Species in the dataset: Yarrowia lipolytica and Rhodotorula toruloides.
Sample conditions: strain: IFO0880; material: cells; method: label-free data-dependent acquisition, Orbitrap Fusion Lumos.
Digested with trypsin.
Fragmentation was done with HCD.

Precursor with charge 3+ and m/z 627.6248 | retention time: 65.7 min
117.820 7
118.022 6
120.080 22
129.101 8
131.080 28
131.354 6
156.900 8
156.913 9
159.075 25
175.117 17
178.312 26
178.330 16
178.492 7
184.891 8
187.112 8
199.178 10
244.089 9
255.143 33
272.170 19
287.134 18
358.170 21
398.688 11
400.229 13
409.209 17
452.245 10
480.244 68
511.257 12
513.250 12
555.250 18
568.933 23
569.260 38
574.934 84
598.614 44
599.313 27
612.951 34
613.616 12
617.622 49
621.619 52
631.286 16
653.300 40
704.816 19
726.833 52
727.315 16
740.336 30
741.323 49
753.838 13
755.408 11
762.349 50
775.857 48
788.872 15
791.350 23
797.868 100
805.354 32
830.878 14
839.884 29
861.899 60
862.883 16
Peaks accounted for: 120.080 = imm(F) | 131.080 = a2 | 159.075 = b2 | 175.117 = y1 | 255.143 = y2-NH3 | 272.170 = y2 | 287.134 = b3 | 358.170 = b4 | 400.229 = y3 | 574.934 = y16(3+) | 598.614 = y17(3+) | 621.619 = parent-H2O(3+) | 653.300 = y12(2+) | 726.833 = y13(2+) | 753.838 = y14-NH3(2+) | 762.349 = y14(2+) | 788.872 = y15-H2O(2+) | 797.868 = y15(2+) | 861.899 = y16(2+)
Ranking:
1) SAQAAFPIPAGMTAEQPR with a calcium ion in place of two protons (+37.947 Da) (unlocalised) (0.40)
2) other (0.60)
Observed mass: 1879.853 Da